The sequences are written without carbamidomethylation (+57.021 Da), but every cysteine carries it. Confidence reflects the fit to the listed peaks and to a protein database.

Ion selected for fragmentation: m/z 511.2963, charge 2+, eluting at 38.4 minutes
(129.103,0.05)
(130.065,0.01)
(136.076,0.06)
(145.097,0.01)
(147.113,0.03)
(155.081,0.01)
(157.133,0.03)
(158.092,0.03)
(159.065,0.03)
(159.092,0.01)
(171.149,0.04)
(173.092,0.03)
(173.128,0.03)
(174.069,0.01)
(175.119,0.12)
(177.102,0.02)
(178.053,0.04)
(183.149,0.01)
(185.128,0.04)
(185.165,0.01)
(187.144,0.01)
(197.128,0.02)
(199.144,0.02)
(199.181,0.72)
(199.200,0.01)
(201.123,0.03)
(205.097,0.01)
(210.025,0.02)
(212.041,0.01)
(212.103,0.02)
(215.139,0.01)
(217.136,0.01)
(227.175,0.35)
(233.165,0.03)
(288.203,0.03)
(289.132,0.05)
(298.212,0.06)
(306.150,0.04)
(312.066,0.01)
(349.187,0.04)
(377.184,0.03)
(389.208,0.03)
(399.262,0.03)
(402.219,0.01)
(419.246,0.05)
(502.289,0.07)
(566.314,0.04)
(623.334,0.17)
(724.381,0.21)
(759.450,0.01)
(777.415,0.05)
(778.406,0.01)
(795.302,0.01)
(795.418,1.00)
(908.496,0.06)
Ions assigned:
* 145.10 = internal-AT-CO
* 155.08 = internal-AT-H2O
* 157.13 = internal-IA-CO
* 158.09 = y1-NH3+
* 173.09 = internal-AT
* 175.12 = y1+
* 177.10 = internal-GF-CO
* 185.13 = internal-IA
* 199.18 = a2+
* 205.10 = internal-GF
* 227.18 = b2+
* 289.13 = y2-NH3+
* 298.21 = b3+
* 377.18 = internal-ATGF
* 389.21 = y7-H2O++
* 399.26 = b4+
* 402.22 = y3-NH3+
* 419.25 = y3+
* 502.29 = precursor-H2O++
* 566.31 = y4+
* 623.33 = y5+
* 724.38 = y6+
* 777.42 = y7-H2O+
* 795.42 = y7+
* 908.50 = y8+
Assignment: LIATGFIMR (0.99)
Modified residues: none; Formula: C47H80N12O11S; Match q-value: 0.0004; Protein: Large ribosomal subunit protein eL19 (rpl19, P14329); Location: 44-52; Order not shown by the fragments: I7-M8

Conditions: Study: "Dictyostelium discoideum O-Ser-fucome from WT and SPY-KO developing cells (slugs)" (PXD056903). The sample material stems from Dictyostelium discoideum. Anti-FOS antibody bead immunoprecipitation from CHAPS lysate, elution with methylfucoside in urea, reduction, alkylation, LysC/trypsin digestion, C18 cleanup; nanoLC 75 min gradient, Q Exactive Plus, stepped HCD, top 20. Sample conditions: strain: AX3; genotype: wild type; treatment: immunoprecipitation with anti-O-Ser-fucose antibody; extract: anti-FOS immunoprecipitate. Digestion was done with trypsin. These are HCD spectra acquired on Q Exactive Plus.